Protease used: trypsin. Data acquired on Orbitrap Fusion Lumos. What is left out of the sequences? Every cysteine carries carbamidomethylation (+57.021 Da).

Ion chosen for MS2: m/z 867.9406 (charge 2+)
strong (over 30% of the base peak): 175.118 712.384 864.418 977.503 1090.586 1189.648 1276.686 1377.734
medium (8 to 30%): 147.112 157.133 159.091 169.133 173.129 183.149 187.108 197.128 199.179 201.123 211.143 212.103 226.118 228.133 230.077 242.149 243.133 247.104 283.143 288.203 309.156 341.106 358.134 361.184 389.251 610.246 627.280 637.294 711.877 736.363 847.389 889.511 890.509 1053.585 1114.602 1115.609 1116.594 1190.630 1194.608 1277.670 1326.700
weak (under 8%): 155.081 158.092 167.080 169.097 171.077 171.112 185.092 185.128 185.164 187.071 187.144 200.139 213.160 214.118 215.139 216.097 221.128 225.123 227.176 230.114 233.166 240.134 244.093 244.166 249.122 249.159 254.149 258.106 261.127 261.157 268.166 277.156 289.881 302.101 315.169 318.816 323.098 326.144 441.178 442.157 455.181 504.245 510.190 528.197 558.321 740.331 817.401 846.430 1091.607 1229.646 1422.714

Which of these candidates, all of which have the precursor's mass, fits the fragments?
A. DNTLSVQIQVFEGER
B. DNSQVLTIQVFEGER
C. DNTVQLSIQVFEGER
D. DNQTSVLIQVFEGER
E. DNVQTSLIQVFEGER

Option D, DNQTSVLIQVFEGER.

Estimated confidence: confident
Labelled peaks: y1-17 = 158.092, int(SV-18) = 169.097, y1 = 175.118, int(VL-28) = 185.164, int(EG) = 187.071, int(SV) = 187.108, int(LI-28) = 199.179, int(QV-28) = 200.139, int(QT-18) = 212.103, int(VL) = 213.160, int(LI) = 227.176, int(QV) = 228.133, b2 = 230.077, int(QT) = 230.114, int(IQ) = 242.149, b3-17 = 341.106, b3 = 358.134, y3 = 361.184, b4-17 = 442.157, int(QVFE) = 504.245, y5 = 637.294, y6 = 736.363, y7-17 = 847.389, y7 = 864.418, y8 = 977.503, y9 = 1090.586, y10 = 1189.648, y11 = 1276.686, y12 = 1377.734